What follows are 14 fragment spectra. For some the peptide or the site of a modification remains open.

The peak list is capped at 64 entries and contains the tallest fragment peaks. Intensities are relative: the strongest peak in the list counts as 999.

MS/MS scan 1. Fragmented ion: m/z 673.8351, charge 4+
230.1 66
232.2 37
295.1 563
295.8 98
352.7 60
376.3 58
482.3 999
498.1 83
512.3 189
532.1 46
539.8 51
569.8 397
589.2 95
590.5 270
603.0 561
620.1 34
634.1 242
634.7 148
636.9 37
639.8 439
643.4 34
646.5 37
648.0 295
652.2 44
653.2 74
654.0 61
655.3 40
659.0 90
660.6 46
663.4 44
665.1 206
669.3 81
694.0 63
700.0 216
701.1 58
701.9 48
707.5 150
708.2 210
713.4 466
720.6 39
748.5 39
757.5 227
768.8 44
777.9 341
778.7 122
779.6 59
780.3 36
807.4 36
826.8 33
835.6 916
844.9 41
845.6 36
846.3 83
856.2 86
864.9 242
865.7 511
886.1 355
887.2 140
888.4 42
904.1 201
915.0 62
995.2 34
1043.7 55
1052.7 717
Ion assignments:
589.2  y3
295.1  y3 2+
482.3  y6 2+
639.8  y9 2+
713.4  y10 2+
777.9  y11 2+
835.6  y12 2+
904.1  y13 2+
603.0  y13 3+
665.1  y14 3+
700.0  b5
886.1  b6
512.3  b7 2+
569.8  b8 2+
634.1  b9 2+
708.2  b10 2+
757.5  b11 2+
865.7  b13 2+
915.0  b14 2+
1052.7  b16 2+
846.3  y5-H2O
856.2  b13-H2O 2+
669.3  parent-H2O 4+
701.1  b5 M+1
887.2  b6 M+1
Peptide: (tmt)-TNSPAWHDEFVTDVC(cam)N(deam)GRK(tmt)
How sure: 99%
Other contenders: none
Monoisotopic mass: 2691.3117 Da | Mass error: -0.1 ppm | Cleavages seen: 10 of 18 | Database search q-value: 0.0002 | Order not shown by the fragments: T1-A5, T12-D13, C15-N16, G17-K19

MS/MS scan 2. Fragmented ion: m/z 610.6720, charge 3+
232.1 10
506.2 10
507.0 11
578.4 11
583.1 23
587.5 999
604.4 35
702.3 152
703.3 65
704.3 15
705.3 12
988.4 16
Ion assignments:
587.5  y3-NH3
Peptide: (tmt)-DLC(cam)QAHGLTLDK(tmt) with an M+1 precursor
How sure: 85%
Other contenders: none
Monoisotopic mass: 1827.9919 Da | Cleavages seen: 0 of 11 | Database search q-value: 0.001 | Order not shown by the fragments: D1-K12

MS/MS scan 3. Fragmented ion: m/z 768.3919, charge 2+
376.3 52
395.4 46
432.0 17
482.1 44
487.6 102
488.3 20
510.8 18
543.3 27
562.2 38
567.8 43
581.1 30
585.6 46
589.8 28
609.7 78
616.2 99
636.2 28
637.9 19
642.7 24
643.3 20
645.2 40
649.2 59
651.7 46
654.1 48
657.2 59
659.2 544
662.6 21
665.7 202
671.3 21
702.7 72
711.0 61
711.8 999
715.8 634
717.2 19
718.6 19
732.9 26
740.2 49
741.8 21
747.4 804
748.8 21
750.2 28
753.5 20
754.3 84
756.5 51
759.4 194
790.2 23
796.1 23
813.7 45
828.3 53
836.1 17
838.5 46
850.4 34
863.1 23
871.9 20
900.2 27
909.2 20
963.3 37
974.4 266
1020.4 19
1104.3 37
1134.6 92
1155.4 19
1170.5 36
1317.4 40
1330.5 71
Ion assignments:
740.2  b4
759.4  parent-H2O 2+
Peptide: (tmt)-YYALC(cam)GFGGVLS
How sure: 75%
Other contenders: none

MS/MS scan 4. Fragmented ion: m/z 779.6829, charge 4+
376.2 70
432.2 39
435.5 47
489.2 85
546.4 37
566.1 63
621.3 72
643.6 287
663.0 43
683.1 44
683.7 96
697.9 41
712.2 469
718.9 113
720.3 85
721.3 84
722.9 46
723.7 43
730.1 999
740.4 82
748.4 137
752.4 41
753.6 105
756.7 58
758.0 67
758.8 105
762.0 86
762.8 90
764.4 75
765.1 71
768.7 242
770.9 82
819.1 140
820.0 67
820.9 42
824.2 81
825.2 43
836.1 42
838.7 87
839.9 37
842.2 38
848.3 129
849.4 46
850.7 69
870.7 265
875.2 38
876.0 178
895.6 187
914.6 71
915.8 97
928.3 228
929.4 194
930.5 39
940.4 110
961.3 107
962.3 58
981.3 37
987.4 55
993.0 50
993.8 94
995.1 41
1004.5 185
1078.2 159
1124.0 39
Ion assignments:
432.2  y3
712.2  y10 2+
768.7  y11 2+
819.1  y12 2+
876.0  y13 2+
940.4  y14 2+
1004.5  y15 2+
1078.2  y16 2+
621.3  b3
720.3  b4
848.3  b5
961.3  b6
915.8  b13 2+
730.1  b14 3+
895.6  b19 3+
849.4  b5 M+1
962.3  b6 M+1
Peptide: (tmt)-DYLVQIFQELTLHK(tmt)PTQ(deam)AVPC(cam)R
How sure: 55%
Other contenders: (tmt)-DYLVQIFQ(deam)ELTLHK(tmt)PTQAVPC(cam)R, 20%

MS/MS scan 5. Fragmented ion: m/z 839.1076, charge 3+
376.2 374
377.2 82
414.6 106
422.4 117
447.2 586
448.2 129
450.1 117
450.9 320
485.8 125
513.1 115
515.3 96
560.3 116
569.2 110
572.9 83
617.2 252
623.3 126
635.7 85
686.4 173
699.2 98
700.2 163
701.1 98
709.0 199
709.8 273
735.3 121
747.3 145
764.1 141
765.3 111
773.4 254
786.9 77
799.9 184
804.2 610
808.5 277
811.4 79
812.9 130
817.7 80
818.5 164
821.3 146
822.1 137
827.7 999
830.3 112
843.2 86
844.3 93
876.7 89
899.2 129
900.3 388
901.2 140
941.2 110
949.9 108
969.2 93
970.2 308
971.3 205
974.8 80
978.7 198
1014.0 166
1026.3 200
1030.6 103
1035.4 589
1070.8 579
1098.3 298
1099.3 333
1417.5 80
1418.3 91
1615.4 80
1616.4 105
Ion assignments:
376.2  y1
447.2  y2
560.3  y3
617.2  y4
843.2  y6
422.4  y6 2+
900.3  y7
450.9  y7 2+
515.3  y8 2+
623.3  y10 2+
1417.5  y12
709.8  y12 2+
773.4  y13 2+
1616.4  y14
844.3  y15 2+
513.1  b3
699.2  b4
899.2  b6
970.2  b7
1098.3  b8
635.7  b10 2+
686.4  b11 2+
1615.4  b13
949.9  b16 2+
978.7  b17 2+
1035.4  b18 2+
1070.8  b19 2+
700.2  y12-H2O 2+
811.4  b5-NH3
827.7  b14-H2O 2+
808.5  b13 2+ or y14 2+
377.2  y1 M+1
448.2  y2 M+1
901.2  y7 M+1
971.3  b7 M+1
Peptide: (tmt)-LAVWEAAQN(deam)GTDEGPEGLAK(tmt)
How sure: 90%
Other contenders: none
Monoisotopic mass: 2514.3008 Da | Mass error: +0.1 ppm | Cleavages seen: 15 of 19 | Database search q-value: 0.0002 | Order not shown by the fragments: L1-V3, N9-G10, P15-E16

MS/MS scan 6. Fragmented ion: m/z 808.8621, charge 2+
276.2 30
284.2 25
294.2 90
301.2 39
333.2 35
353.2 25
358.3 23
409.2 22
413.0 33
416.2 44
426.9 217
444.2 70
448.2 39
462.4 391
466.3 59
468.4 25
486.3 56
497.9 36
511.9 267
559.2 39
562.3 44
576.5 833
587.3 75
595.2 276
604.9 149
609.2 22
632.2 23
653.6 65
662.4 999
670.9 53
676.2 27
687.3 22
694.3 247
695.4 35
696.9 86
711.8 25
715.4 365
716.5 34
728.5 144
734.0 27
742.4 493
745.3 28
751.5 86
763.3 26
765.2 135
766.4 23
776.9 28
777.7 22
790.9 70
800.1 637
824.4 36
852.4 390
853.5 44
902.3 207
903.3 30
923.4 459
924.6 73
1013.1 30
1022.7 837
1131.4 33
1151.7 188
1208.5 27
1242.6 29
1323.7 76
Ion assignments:
294.2  y2
409.2  y3
595.2  y5
694.3  y6
765.2  y7
902.3  y8
1131.4  y10
358.3  b1
486.3  b2
587.3  b3
715.4  b4
852.4  b5
923.4  b6
462.4  b6 2+
1022.7  b7
511.9  b7 2+
1151.7  b8
576.5  b8 2+
1208.5  b9
604.9  b9 2+
1323.7  b10
662.4  b10 2+
742.4  b11 2+
448.2  y4-H2O
676.2  y6-H2O
468.4  b2-H2O
824.4  a5
800.1  parent-H2O 2+
695.4  y6 M+1
716.5  b4 M+1
853.5  b5 M+1
903.3  y8 M+1
924.6  b6 M+1
Peptide: (tmt)-QQTQHAVEGDC(cam)D
How sure: 99%
Other contenders: none
Monoisotopic mass: 1615.7099 Da | Mass error: -0.2 ppm | Cleavages seen: 11 of 11 | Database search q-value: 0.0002 | Order not shown by the fragments: none

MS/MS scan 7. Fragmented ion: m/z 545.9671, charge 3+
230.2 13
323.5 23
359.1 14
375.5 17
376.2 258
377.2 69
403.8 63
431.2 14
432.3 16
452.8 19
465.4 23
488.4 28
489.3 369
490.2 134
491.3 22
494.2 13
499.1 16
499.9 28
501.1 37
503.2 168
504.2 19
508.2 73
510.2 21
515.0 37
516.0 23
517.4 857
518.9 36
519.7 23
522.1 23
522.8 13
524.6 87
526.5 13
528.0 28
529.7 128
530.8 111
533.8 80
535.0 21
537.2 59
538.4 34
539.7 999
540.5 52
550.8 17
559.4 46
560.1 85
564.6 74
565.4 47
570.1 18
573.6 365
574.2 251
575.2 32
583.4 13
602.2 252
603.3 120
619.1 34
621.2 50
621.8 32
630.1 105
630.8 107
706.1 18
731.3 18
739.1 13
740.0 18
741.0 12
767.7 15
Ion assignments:
376.2  y1
489.3  y2
488.4  y7 2+
602.2  b3
573.6  b9 2+
630.1  b10 2+
574.2  y9 2+ or a3
377.2  y1 M+1
490.2  y2 M+1
Peptide: (tmt)-EQDGGSDLNIK(tmt) with an M+2 precursor
How sure: 80%
Other contenders: none

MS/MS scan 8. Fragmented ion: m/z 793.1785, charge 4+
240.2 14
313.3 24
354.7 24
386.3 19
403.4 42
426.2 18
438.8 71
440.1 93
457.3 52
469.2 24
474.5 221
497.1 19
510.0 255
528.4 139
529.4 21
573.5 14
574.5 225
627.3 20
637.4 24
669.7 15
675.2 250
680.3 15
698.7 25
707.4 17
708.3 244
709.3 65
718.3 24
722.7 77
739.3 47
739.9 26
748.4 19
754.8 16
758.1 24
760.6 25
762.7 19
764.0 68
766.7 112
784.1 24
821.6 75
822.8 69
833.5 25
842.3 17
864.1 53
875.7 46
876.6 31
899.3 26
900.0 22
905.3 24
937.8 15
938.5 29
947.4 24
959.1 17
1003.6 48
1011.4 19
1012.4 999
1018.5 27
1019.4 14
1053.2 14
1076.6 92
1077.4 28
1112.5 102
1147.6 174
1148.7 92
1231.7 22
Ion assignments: no ion series assigned
Peptide: unidentified

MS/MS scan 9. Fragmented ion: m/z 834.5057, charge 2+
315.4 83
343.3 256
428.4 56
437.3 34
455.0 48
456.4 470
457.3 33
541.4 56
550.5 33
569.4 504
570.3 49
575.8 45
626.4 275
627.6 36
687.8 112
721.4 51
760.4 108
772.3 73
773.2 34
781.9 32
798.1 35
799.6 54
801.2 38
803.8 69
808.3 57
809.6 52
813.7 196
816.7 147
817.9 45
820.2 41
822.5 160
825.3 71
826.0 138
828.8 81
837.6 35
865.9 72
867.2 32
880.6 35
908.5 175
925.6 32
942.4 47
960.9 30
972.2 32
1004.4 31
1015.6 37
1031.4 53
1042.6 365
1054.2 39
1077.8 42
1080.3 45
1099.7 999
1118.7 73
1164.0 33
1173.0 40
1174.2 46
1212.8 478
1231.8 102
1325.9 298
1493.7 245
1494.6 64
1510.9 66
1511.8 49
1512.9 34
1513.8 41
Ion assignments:
437.3  y3
760.4  y6
1042.6  y9
1099.7  y10
1212.8  y11
1325.9  y12
343.3  b1
456.4  b2
569.4  b3
626.4  b4
837.6  b6
908.5  b7
1118.7  b9
1231.8  b10
1493.7  b12
315.4  a1
428.4  a2
541.4  a3
809.6  a6
880.6  a7
457.3  b2 M+1
570.3  b3 M+1
1494.6  b12 M+1
Peptide: (tmt)-LLIGPNAPLIFDR
How sure: 99%
Other contenders: none
Monoisotopic mass: 1666.9973 Da | Mass error: -0.3 ppm | Cleavages seen: 9 of 12 | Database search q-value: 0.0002 | Order not shown by the fragments: P5-N6, P8-L9, F11-D12

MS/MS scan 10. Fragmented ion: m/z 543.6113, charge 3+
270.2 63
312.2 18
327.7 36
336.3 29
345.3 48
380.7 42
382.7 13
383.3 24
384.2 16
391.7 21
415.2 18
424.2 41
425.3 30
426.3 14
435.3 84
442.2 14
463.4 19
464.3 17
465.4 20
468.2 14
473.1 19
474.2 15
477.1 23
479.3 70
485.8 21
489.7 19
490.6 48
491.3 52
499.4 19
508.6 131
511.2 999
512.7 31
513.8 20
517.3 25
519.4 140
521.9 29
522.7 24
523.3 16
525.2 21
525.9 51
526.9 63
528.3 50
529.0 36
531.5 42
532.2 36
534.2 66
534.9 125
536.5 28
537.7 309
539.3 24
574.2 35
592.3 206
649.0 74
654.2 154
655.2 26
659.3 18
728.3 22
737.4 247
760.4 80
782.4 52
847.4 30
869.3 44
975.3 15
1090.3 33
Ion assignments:
539.3  y4
270.2  y4 2+
654.2  y5
327.7  y5 2+
782.4  y6
391.7  y6 2+
869.3  y7
435.3  y7 2+
519.4  y9 2+
491.3  b3
592.3  b4
760.4  b6
380.7  b6 2+
847.4  b7
424.2  b7 2+
737.4  b12 2+
574.2  b4-H2O
537.7  parent-H2O 3+
655.2  y5 M+1
Peptide: (tmt)-SSSTPASQN(deam)NLRH
How sure: 95%
Other contenders: none
Monoisotopic mass: 1627.8117 Da | Mass error: +0.2 ppm | Cleavages seen: 7 of 12 | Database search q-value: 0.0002 | Order not shown by the fragments: S1-S3, P5-A6, N10-R12

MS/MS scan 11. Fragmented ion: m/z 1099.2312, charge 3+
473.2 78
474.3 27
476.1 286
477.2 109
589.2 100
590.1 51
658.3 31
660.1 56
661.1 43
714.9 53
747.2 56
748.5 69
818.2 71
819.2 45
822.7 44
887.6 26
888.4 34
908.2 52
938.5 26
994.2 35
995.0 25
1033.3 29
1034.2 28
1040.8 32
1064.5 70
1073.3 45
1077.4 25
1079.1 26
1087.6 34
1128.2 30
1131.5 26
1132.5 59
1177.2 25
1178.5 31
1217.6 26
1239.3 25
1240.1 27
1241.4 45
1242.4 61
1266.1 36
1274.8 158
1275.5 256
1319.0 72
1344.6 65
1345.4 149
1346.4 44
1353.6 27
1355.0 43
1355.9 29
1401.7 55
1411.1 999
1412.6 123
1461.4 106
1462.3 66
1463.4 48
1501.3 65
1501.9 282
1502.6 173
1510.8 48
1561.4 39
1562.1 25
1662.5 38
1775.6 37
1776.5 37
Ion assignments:
476.1  y4
589.2  y5
660.1  y6
747.2  y7
818.2  y8
1033.3  y10
908.2  b5
1128.2  b7
1241.4  b8
1461.4  b10
938.5  b14 2+
1131.5  b17 2+
1274.8  b20 2+
1353.6  b22 2+
1502.6  y14-H2O
477.2  y4 M+1
590.1  y5 M+1
819.2  y8 M+1
1462.3  b10 M+1
Peptide: (tmt)-C(cam)LEYLGYLGYSILTEQESQASAITVTR with an M+1 precursor
How sure: 90%
Other contenders: none
Monoisotopic mass: 3293.6692 Da | Cleavages seen: 11 of 26 | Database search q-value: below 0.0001 | Order not shown by the fragments: C1-L5, G6-Y7, G9-Y10, S11-T14, E15-E17, S18-Q19, T24-R27

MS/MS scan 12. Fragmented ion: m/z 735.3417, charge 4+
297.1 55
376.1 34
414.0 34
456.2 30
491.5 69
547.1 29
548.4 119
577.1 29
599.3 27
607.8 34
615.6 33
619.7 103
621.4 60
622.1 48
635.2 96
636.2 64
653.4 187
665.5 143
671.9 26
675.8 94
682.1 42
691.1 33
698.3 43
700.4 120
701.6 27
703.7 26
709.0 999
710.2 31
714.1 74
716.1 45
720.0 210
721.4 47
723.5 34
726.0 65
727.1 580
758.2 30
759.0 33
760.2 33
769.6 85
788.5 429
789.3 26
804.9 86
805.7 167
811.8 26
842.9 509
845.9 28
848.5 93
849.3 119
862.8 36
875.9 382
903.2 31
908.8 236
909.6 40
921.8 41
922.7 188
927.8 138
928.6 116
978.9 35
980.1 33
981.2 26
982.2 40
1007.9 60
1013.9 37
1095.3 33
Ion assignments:
675.8  y11 2+
805.7  y13 2+
849.3  y14 2+
922.7  y15 2+
548.4  b9 2+
665.5  b11 2+
908.8  b15 2+
653.4  y5-NH3 or y16 3+
Peptide: (tmt)-SSSAESFGLFSC(cam)VIN(deam)GEEHEQTHR
How sure: 90%
Other contenders: none
Monoisotopic mass: 2937.3402 Da | Mass error: -0.9 ppm | Cleavages seen: 5 of 23 | Order not shown by the fragments: S1-L9, C12-V13, I14-N15, G16-R24

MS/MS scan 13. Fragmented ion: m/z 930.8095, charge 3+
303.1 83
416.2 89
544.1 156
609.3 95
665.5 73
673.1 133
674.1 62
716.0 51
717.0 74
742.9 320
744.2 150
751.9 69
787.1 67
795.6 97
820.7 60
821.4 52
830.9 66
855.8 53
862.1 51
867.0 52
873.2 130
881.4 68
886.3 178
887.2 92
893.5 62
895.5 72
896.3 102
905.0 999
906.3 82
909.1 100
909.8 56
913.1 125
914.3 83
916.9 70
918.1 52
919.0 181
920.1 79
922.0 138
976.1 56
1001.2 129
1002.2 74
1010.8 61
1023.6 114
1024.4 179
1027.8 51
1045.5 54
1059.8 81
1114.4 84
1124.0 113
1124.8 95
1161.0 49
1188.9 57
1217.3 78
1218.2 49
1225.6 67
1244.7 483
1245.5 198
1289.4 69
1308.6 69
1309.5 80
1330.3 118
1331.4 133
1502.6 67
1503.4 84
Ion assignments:
303.1  y2
416.2  y3
544.1  y4
673.1  y5
744.2  y6
873.2  y7
1001.2  y8
1114.4  y9
787.1  y14 2+
862.1  b6
976.1  b7
1217.3  b10
609.3  b10 2+
1330.3  b11
1502.6  b13
751.9  b13 2+
795.6  b14 2+
895.5  b16 2+
1024.4  b18 2+
1059.8  b19 2+
1124.0  b20 2+
1244.7  b22 2+
1308.6  b23 2+
742.9  b13-H2O 2+
886.3  b16-H2O 2+
674.1  y5 M+1
1002.2  y8 M+1
1218.2  b10 M+1
Peptide: (tmt)-N(deam)GESMLNAGLITASSLQEAEQLQR
How sure: 90%
Other contenders: none
Monoisotopic mass: 2789.4068 Da | Mass error: -0.1 ppm | Cleavages seen: 15 of 23 | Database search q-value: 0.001 | Order not shown by the fragments: N1-L6, A8-L10, T12-A13

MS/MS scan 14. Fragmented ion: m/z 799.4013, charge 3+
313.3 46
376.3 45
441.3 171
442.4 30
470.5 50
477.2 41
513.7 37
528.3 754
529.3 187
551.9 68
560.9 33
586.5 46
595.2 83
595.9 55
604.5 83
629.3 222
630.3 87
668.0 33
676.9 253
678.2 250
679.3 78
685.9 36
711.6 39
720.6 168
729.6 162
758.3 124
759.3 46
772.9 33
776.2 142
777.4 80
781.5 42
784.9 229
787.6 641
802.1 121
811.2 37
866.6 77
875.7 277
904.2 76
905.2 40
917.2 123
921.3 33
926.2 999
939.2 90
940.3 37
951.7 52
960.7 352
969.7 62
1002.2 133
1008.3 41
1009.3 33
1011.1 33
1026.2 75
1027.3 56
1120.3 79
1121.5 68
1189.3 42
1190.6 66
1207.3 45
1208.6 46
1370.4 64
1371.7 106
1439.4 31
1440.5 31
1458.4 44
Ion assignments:
376.3  y1
477.2  y2
776.2  y5
939.2  y6
1026.2  y7
513.7  y7 2+
678.2  b4
904.2  b6
1120.3  b8
560.9  b8 2+
1207.3  b9
604.5  b9 2+
1370.4  b10
685.9  b10 2+
729.6  b11 2+
875.7  b13 2+
926.2  b14 2+
960.7  b15 2+
1011.1  b16 2+
528.3  y3-H2O
629.3  y4-H2O
758.3  y5-H2O
921.3  y6-H2O
1008.3  y7-H2O
676.9  b10-H2O 2+
595.2  y8 2+ or b9-H2O 2+
917.2  b14-H2O 2+ or b14-NH3 2+
1002.2  b16-H2O 2+ or b16-NH3 2+
529.3  y3-H2O M+1
630.3  y4-H2O M+1
679.3  b4 M+1
777.4  y5 M+1
905.2  b6 M+1
940.3  y6 M+1
1121.5  b8 M+1
Peptide: (tmt)-ITSFPESESYSYETS(-h2o)TK(tmt)
How sure: 50%
Other contenders: (tmt)-ITSFPESESYSYET(-h2o)STK(tmt), 25%; (tmt)-ITSFPESESYSYETST(-h2o)K(tmt), 10%

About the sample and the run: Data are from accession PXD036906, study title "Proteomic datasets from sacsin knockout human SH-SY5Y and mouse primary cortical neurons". Species of origin: Mus musculus. enzyme=trypsin. The peptide ions were fragmented by CID. MS2 resolution: low (0.5 m/z tolerance).